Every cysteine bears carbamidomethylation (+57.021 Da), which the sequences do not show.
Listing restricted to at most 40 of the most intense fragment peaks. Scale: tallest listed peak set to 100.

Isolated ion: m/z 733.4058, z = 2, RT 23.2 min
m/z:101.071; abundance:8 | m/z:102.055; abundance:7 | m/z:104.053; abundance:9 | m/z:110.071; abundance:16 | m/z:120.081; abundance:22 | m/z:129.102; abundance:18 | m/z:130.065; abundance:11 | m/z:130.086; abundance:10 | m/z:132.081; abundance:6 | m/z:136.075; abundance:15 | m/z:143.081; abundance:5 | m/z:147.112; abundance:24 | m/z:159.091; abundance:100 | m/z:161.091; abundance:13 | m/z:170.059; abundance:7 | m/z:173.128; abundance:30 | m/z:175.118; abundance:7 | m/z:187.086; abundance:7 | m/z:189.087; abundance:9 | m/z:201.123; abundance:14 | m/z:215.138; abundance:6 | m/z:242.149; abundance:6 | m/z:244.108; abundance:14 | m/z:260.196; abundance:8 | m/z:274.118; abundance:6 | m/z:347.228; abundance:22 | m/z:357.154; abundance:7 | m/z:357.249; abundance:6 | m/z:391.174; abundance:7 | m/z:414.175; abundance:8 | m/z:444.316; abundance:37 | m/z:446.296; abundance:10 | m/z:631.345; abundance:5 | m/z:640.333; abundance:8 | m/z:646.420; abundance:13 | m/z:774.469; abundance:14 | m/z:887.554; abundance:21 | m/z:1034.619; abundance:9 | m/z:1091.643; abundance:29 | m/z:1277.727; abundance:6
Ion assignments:
m/z 147.11: y1
m/z 260.20: y2
m/z 347.23: y3
m/z 446.30: y4
m/z 774.47: y7
m/z 887.55: y8
m/z 1034.62: y9
m/z 1091.64: y10
m/z 1277.73: y11
m/z 189.09: b2
m/z 129.10: y1-H2O
m/z 130.09: y1-NH3
m/z 357.15: b3-H2O
m/z 414.18: b4-H2O
m/z 161.09: a2
m/z 173.13: int(SL-CO)
m/z 201.12: int(SL)
m/z 242.15: int(LQ)
m/z 244.11: int(WG)
m/z 274.12: int(SW)
m/z 391.17: int(WGF)
m/z 101.07: imm(Q)
m/z 120.08: imm(F)
m/z 159.09: imm(W)
Potential peptides:
- TSWGFLQSLVSIK [almost certain]
Calculated mass: 1464.7977 Da | Mass error: -0.4 ppm | Share of listed intensity explained: 72% | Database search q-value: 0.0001 | Source protein: Zinc finger protein 281 (ZNF281, Q9Y2X9) | Residues: 116-128 | Residues the ladder does not order: T1-S2, Q7-L9

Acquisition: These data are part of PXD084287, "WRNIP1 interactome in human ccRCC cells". The specimen is from Homo sapiens. Recorded for this sample: strain: 786-O; material: cell lysate immunoprecipitate; health: clear cell renal cell carcinoma; treatment: MG132; time: 6 h; extract: anti-WRNIP1 immunoprecipitation. The protease used was trypsin. These are HCD spectra acquired on Q Exactive HF.